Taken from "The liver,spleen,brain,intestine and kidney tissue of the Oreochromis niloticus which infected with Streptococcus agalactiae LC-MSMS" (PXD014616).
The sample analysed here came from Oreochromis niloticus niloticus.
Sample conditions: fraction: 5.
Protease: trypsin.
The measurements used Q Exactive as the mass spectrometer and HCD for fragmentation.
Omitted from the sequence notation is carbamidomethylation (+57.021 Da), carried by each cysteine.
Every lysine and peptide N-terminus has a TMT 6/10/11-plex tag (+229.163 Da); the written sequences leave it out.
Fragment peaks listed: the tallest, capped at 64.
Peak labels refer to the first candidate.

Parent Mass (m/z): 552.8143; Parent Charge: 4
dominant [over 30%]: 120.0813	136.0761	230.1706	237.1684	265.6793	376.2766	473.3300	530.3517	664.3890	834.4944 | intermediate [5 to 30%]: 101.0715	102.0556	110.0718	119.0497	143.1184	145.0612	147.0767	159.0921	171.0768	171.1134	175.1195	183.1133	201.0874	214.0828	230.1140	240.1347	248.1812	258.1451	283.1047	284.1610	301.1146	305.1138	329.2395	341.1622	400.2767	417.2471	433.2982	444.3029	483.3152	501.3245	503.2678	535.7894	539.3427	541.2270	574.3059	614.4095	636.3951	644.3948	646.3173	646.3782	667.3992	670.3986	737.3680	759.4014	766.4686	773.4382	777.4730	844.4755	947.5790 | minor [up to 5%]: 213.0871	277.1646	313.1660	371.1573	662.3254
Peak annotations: y1 376.2766, y2 473.3300, y2++ 237.1684, y4 644.3948, y5 773.4382, y6 844.4755, b1 329.2395, b2 400.2767, b3 501.3245, b4 664.3890, b5 777.4730, b6 834.4944, b7 947.5790, b3-H2O 483.3152, b4-H2O 646.3782, a4 636.3951, int(LG-CO) 143.1184, int(SG) 145.0612, int(LG) 171.1134, int(AE) 201.0874, int(GIS-H2O) 240.1347, int(GIS) 258.1451, int(EGN-H2O) 283.1047, int(EGN) 301.1146, E immonium 102.0556, Y immonium 136.0761, cleaved tag 230.1706
Sequences that fit:
* VATYLGISGSSVAEGNPK (95%)
Modifications: only the fixed ones; Monoisotopic mass: 2207.2203 Da; Error: +3.5 ppm; Matched intensity: 55%; Bonds covered: 12 of 17; From protein: Thymopoietin b (tmpob, A0A669CIM1); Taxon: Oreochromis niloticus; Precursor neutral mass: 2207.228 Da